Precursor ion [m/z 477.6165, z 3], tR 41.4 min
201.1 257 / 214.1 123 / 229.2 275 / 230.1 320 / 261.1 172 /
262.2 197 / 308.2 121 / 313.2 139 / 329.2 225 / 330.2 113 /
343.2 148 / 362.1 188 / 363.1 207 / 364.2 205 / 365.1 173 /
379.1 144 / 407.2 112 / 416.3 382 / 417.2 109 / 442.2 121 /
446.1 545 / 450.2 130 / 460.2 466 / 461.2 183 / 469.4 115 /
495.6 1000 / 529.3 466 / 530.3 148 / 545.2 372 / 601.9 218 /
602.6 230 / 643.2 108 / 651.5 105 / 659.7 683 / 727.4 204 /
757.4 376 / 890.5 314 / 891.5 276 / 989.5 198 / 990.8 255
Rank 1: LDNVVYK[Butyryl]LGLAR
Certainty: favoured
Other contenders: n/a
Observed mass: 1429.828 Da
Ion assignments:
201.1  a2
229.2  b2
343.2  b3
416.3  y4
417.2  y4 13C
442.2  b4
446.1  y7^2
495.6  y8^2
529.3  y5
530.3  y5 13C
545.2  y9^2
601.9  y10^2
659.7  y11^2
727.4  y6
890.5  y7
989.5  y8

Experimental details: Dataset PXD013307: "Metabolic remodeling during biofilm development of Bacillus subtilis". Organism: Bacillus subtilis subsp. subtilis NCIB 3610 = ATCC 6051 = DSM 10. Sample conditions: strain: NCIB 3610; material: pellicle biofilm cells; time: 28 h. Proteins were proteolysed with trypsin. Which fragmentation method? HCD. Expect fragment mass errors of up to 0.5 m/z.